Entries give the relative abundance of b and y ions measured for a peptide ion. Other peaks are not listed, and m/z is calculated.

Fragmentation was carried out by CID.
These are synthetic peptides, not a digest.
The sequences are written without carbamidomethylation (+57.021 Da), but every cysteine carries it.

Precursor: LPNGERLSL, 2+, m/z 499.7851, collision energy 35
211.14:0.04 <b2>
219.13:0.03 <y2>
309.18:0.02 <y5^2>
325.19:0.01 <b3>
332.22:0.01 <y3>
334.18:0.03 <b6^2>
382.21:0.01 <b4>
390.72:0.01 <b7^2>
394.72:0.03 <y7^2>
434.24:0.23 <b8^2>
443.24:1.00 <y8^2>
488.32:0.04 <y4>
511.25:0.01 <b5>
617.36:0.03 <y5>
667.35:0.02 <b6>
674.38:0.08 <y6>
780.44:0.02 <b7>
788.43:0.17 <y7>
867.47:0.02 <b8>
885.48:0.05 <y8>

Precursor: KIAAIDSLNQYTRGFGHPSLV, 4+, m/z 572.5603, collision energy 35
231.17:0.01 <y2>
242.19:0.01 <b2>
249.18:0.01 <b5^2>
305.17:0.01 <y6^2>
306.69:0.01 <b6^2>
313.22:0.01 <b3>
318.20:0.01 <y3>
323.85:0.01 <y9^3>
350.21:0.02 <b7^2>
357.53:0.01 <y10^3>
378.71:0.01 <y7^2>
384.26:0.13 <b4>
406.75:0.03 <b8^2>
407.22:0.04 <y8^2>
415.26:0.03 <y4>
454.57:0.05 <y12^3>
463.77:0.05 <b9^2>
485.27:0.05 <y9^2>
492.27:0.09 <b13^3>
492.58:0.09 <y13^3>
497.34:0.13 <b5>
511.28:0.05 <b14^3>
527.80:0.09 <b10^2>
530.28:0.08 <y14^3>
535.79:0.10 <y10^2>
552.31:0.05 <y5>
559.29:0.10 <y15^3>
560.30:0.06 <b15^3>
579.31:0.01 <b16^3>
597.63:0.11 <y16^3>
609.33:0.08 <b11^2>
609.34:0.08 <y6>
612.37:0.06 <b6>
617.32:0.30 <y11^2>
625.00:0.05 <b17^3>
635.33:0.01 <y17^3>
657.35:0.01 <b18^3>
659.85:0.03 <b12^2>
681.35:0.38 <y12^2>
682.68:0.14 <y19^3>
686.36:0.05 <b19^3>
699.40:0.15 <b7>
720.38:0.04 <y20^3>
738.37:1.00 <y13^2>
756.40:0.03 <y7>
766.41:0.03 <b14^2>
794.92:0.06 <y14^2>
812.49:0.05 <b8>
813.43:0.06 <y8>
838.43:0.07 <y15^2>
839.95:0.02 <b15^2>
868.46:0.01 <b16^2>
895.94:0.06 <y16^2>
926.53:0.01 <b9>
952.49:0.01 <y17^2>
969.53:0.01 <y9>
985.52:0.01 <b18^2>
1023.52:0.01 <y19^2>
1054.59:0.01 <b10>
1070.57:0.01 <y10>
1233.64:0.01 <y11>

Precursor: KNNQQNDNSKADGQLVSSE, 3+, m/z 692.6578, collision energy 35
235.09:0.04 <y2>
243.13:0.01 <b4^2>
243.15:0.01 <b2>
307.16:0.01 <b5^2>
322.12:0.14 <y3>
357.19:0.01 <b3>
364.18:0.01 <b6^2>
421.19:0.04 <y4>
478.71:0.01 <b8^2>
485.25:0.01 <b4>
517.26:0.01 <y10^2>
522.23:0.01 <b9^2>
534.28:0.04 <y5>
560.78:0.01 <y11^2>
586.28:0.20 <b10^2>
613.31:0.01 <b5>
617.80:0.01 <y12^2>
621.79:0.02 <b11^2>
662.34:0.01 <y6>
675.31:0.03 <y13^2>
679.31:0.03 <b12^2>
707.82:0.01 <b13^2>
719.36:0.02 <y7>
727.35:0.01 <b6>
732.33:0.01 <y14^2>
771.85:0.19 <b14^2>
796.36:0.01 <y15^2>
828.39:0.23 <b15^2>
834.38:0.01 <y8>
842.38:0.01 <b7>
877.92:1.00 <b16^2>
905.42:0.01 <y9>
917.41:0.01 <y17^2>
921.44:0.24 <b17^2>
956.42:0.05 <b8>
964.96:0.23 <b18^2>
974.44:0.01 <y18^2>
1033.52:0.01 <y10>
1043.45:0.01 <b9>
1120.55:0.01 <y11>
1171.55:0.01 <b10>
1234.59:0.01 <y12>
1242.58:0.01 <b11>
1349.62:0.01 <y13>
1357.61:0.01 <b12>
1414.63:0.01 <b13>

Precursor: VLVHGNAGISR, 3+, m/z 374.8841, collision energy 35
175.12:0.11 <y1>
188.12:0.04 <y3^2>
213.16:0.71 <b2>
216.63:0.09 <y4^2>
225.15:0.02 <b4^2>
252.15:0.07 <y5^2>
253.66:0.01 <b5^2>
262.15:0.75 <y2>
309.17:0.01 <y6^2>
310.68:0.08 <b6^2>
312.23:0.01 <b3>
374.71:0.01 <b8^2>
375.24:0.01 <y3>
406.21:0.01 <y8^2>
431.25:0.05 <b9^2>
432.26:0.60 <y4>
449.29:0.04 <b4>
474.77:0.02 <b10^2>
503.29:0.24 <y5>
506.31:0.01 <b5>
512.29:1.00 <y10^2>
617.34:0.01 <y6>
620.35:0.06 <b6>
674.36:0.15 <y7>
691.39:0.07 <b7>
748.41:0.14 <b8>
811.42:0.01 <y8>
861.49:0.01 <b9>

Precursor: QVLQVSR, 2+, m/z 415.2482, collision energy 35
175.12:0.15 <y1>
228.13:0.23 <b2>
245.14:0.09 <y4^2>
262.15:0.87 <y2>
301.68:0.39 <y5^2>
341.22:0.19 <b3>
351.22:0.02 <y6^2>
361.22:0.99 <y3>
469.28:0.03 <b4>
489.28:0.59 <y4>
568.35:0.05 <b5>
602.36:1.00 <y5>
655.38:0.08 <b6>
701.43:0.15 <y6>

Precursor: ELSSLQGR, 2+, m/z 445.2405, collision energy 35
175.12:0.04 <y1>
232.14:1.00 <y2>
237.15:0.01 <y4^2>
243.13:0.13 <b2>
324.18:0.35 <y6^2>
330.17:0.02 <b3>
360.20:0.95 <y3>
417.20:0.02 <b4>
473.28:0.32 <y4>
530.28:0.06 <b5>
560.32:0.20 <y5>
647.35:0.48 <y6>
658.34:0.03 <b6>
715.36:0.01 <b7>
760.43:0.01 <y7>

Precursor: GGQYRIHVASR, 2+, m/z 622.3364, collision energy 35
175.12:0.02 <y1>
243.11:0.04 <b3>
262.15:0.05 <y2>
285.16:0.01 <y5^2>
333.19:0.14 <y3>
338.18:0.01 <b6^2>
406.71:0.16 <b7^2>
419.75:0.04 <y7^2>
432.26:0.17 <y4>
456.25:0.18 <b8^2>
491.76:0.23 <b9^2>
501.29:0.06 <y8^2>
535.28:0.09 <b10^2>
562.27:0.20 <b5>
565.31:0.09 <y9^2>
569.32:0.40 <y5>
593.83:0.19 <y10^2>
675.36:0.06 <b6>
682.40:0.35 <y6>
812.42:1.00 <b7>
838.50:0.01 <y7>
911.48:0.17 <b8>
982.52:0.19 <b9>
1001.56:0.01 <y8>
1069.55:0.13 <b10>
1129.62:0.01 <y9>

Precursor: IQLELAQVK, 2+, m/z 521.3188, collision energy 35
147.11:0.01 <y1>
223.14:0.01 <y4^2>
242.15:0.32 <b2>
246.18:0.02 <y2>
344.21:0.01 <y6^2>
355.23:0.08 <b3>
374.24:0.04 <y3>
400.75:0.01 <y7^2>
445.28:0.10 <y4>
464.78:0.08 <y8^2>
484.28:0.05 <b4>
558.36:0.09 <y5>
597.36:0.04 <b5>
668.40:0.03 <b6>
687.40:0.26 <y6>
796.46:0.03 <b7>
800.49:1.00 <y7>
895.52:0.04 <b8>
928.55:0.02 <y8>

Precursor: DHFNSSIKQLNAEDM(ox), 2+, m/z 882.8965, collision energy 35
253.09:0.05 <b2>
281.08:0.09 <y2>
400.16:0.12 <b3>
401.18:0.02 <b7^2>
410.12:0.06 <y3>
465.23:0.01 <b8^2>
481.16:0.12 <y4>
514.20:0.09 <b4>
529.26:0.01 <b9^2>
539.27:0.02 <y9^2>
595.20:0.14 <y5>
601.24:0.09 <b5>
626.30:0.01 <y11^2>
642.82:0.03 <b11^2>
678.34:0.07 <b12^2>
683.32:0.01 <y12^2>
688.27:0.05 <b6>
708.29:0.12 <y6>
742.86:0.16 <b13^2>
756.85:0.04 <y13^2>
800.37:1.00 <b14^2>
801.35:0.32 <b7>
825.38:0.26 <y14^2>
836.35:0.13 <y7>
929.45:0.13 <b8>
964.44:0.35 <y8>
1057.51:0.10 <b9>
1077.52:0.09 <y9>
1164.56:0.11 <y10>
1170.59:0.40 <b10>
1251.59:0.12 <y11>
1284.63:0.24 <b11>
1355.67:0.19 <b12>
1365.63:0.15 <y12>
1484.71:0.15 <b13>
1512.70:0.15 <y13>
1599.74:0.02 <b14>

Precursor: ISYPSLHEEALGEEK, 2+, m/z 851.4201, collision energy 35
276.16:0.03 <y2>
364.19:0.01 <b3>
388.20:0.01 <y7^2>
405.20:0.01 <y3>
452.72:0.01 <y8^2>
461.24:0.01 <b4>
462.22:0.08 <y4>
464.23:0.01 <b8^2>
521.25:0.03 <y9^2>
528.75:0.01 <b9^2>
548.27:0.01 <b5>
564.27:0.01 <b10^2>
575.30:0.05 <y5>
577.79:0.03 <y10^2>
620.81:0.01 <b11^2>
621.30:0.04 <y11^2>
646.34:0.08 <y6>
649.32:0.01 <b12^2>
661.36:0.08 <b6>
669.83:1.00 <y12^2>
713.85:0.01 <b13^2>
751.36:0.53 <y13^2>
775.38:0.08 <y7>
778.37:0.01 <b14^2>
794.88:0.10 <y14^2>
798.41:0.05 <b7>
904.43:0.15 <y8>
927.46:0.04 <b8>
1041.48:0.33 <y9>
1056.50:0.04 <b9>
1127.54:0.05 <b10>
1154.57:0.06 <y10>
1240.62:0.08 <b11>
1241.60:0.11 <y11>
1297.64:0.02 <b12>
1338.65:0.27 <y12>
1426.68:0.07 <b13>
1501.72:0.01 <y13>
1555.73:0.03 <b14>
1588.75:0.01 <y14>

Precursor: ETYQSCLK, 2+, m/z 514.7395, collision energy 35
147.11:0.04 <y1>
231.10:0.02 <b2>
254.13:0.01 <y4^2>
260.20:0.11 <y2>
318.16:0.02 <y5^2>
394.16:0.02 <b3>
399.69:0.27 <y6^2>
420.23:0.26 <y3>
450.22:0.05 <y7^2>
507.26:1.00 <y4>
522.22:0.01 <b4>
609.25:0.02 <b5>
635.32:0.19 <y5>
769.28:0.03 <b6>
798.38:0.13 <y6>
882.37:0.07 <b7>
899.43:0.04 <y7>

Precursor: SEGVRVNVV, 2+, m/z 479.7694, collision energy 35
217.08:0.12 <b2>
217.15:0.12 <y2>
265.14:0.01 <b5^2>
274.10:0.02 <b3>
293.69:0.01 <y5^2>
331.20:0.01 <y3>
343.22:0.01 <y6^2>
371.70:0.07 <b7^2>
371.73:0.07 <y7^2>
373.17:0.03 <b4>
421.23:1.00 <b8^2>
430.27:0.02 <y4>
436.25:0.01 <y8^2>
529.27:0.04 <b5>
586.37:0.09 <y5>
628.34:0.04 <b6>
685.44:0.01 <y6>
742.38:0.34 <b7>
742.46:0.34 <y7>
841.45:0.12 <b8>
871.50:0.01 <y8>

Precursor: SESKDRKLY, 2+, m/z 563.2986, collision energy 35
182.08:0.03 <y1>
217.08:0.07 <b2>
274.12:0.01 <b5^2>
295.17:0.06 <y2>
304.11:0.02 <b3>
347.70:0.01 <y5^2>
352.17:0.01 <b6^2>
411.75:0.04 <y6^2>
416.22:0.14 <b7^2>
423.26:0.04 <y3>
432.21:0.02 <b4>
455.26:1.00 <y7^2>
472.76:0.79 <b8^2>
519.78:0.03 <y8^2>
547.24:0.18 <b5>
579.36:0.29 <y4>
694.39:0.19 <y5>
703.34:0.04 <b6>
822.48:0.06 <y6>
831.43:0.12 <b7>
909.52:0.13 <y7>
944.52:0.02 <b8>